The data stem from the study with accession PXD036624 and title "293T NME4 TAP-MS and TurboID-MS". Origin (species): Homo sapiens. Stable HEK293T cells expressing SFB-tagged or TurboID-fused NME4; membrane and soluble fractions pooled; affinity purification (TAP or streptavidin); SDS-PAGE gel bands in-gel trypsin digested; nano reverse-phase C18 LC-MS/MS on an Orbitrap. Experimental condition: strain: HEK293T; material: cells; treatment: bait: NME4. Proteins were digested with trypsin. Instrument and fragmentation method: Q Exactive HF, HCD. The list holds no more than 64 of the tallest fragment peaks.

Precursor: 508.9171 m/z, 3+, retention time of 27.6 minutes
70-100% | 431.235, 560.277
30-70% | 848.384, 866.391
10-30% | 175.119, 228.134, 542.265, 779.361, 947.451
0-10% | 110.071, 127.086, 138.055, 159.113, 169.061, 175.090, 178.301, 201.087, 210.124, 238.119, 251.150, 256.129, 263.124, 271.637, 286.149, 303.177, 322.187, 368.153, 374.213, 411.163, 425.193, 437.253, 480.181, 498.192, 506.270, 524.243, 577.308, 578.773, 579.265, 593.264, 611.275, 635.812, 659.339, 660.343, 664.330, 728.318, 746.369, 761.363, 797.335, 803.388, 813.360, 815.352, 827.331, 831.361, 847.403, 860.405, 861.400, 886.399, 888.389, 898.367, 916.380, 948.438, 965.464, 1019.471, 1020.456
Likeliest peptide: [+42.0106]-NVIHASDSVEGAQR
P(correct): 0.85
Alternatives: something else [0.15]
Modified residues: acetylation on the N-terminus
Precursor error: -2.2 ppm
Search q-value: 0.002
Organism: Homo sapiens
Order not shown by the fragments: N1-V2
Interpreted peaks: immonium H 110.07 | y1 175.12 | a2 228.13 | b2-H2O 238.12 | IH internal 251.15 | b2 256.13 | y5-H2O^2 271.64 | y2-NH3 286.15 | y2 303.18 | IHA internal 322.19 | y3 374.21 | HASD internal 411.16 | b8-NH3^2 425.19 | y4 431.24 | b4 506.27 | y5-H2O 542.27 | y5 560.28 | b5 577.31 | y11^2 578.77 | y6 659.34 | b6 664.33 | y7 746.37 | b7-H2O 761.36 | b7 779.36 | b8-H2O 848.38 | y8 861.40 | b8 866.39 | b9-H2O 947.45 | y9 948.44 | b9 965.46 | y10 1019.47